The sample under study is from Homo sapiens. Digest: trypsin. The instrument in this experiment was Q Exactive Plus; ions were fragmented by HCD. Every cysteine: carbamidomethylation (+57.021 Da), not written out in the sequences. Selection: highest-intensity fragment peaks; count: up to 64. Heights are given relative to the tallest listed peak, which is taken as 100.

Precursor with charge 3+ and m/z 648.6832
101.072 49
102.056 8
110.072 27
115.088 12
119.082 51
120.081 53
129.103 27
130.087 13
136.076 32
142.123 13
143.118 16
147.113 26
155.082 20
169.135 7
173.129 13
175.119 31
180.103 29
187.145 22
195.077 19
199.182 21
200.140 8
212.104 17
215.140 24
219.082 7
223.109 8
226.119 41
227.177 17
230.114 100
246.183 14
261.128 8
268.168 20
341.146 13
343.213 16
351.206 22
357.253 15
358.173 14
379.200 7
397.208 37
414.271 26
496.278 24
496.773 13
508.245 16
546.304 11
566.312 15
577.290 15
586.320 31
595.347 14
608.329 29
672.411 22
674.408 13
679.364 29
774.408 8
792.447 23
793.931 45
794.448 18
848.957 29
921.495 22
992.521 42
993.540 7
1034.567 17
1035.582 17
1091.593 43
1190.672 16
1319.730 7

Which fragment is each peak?
b(2) 230.114, immonium Q 101.072, y(16)++ 793.931, y(11) 1091.593, y(10) 992.521, PGLE internal 397.208, y(1) 175.119, y(7) 679.364, y(17)-H2O++ 848.957, y(6) 608.329, immonium H 110.072, PGLEV internal 496.278, y(8) 792.447, y(9) 921.495, PGL internal 268.168, b(2)-H2O 212.104, y(3) 343.213, y(12) 1190.672, b(3) 358.173, PGLEVV internal 595.347, b(3)-NH3 341.146, y(10)++ 496.773, y(11)++ 546.304, immonium E 102.056, y(13) 1319.730

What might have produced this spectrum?
TQQPGLEVVAEIAGHAPAR
Confidence in the match: 99%

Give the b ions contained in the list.
b2 and b3.

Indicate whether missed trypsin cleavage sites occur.
Zero missed sites.

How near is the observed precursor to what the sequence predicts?
+2.7 ppm, based on a calculated m/z of 648.6814.

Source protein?
Mannosyl-oligosaccharide 1,2-alpha-mannosidase IC (MAN1C1, Q9NR34), residues 58 to 76.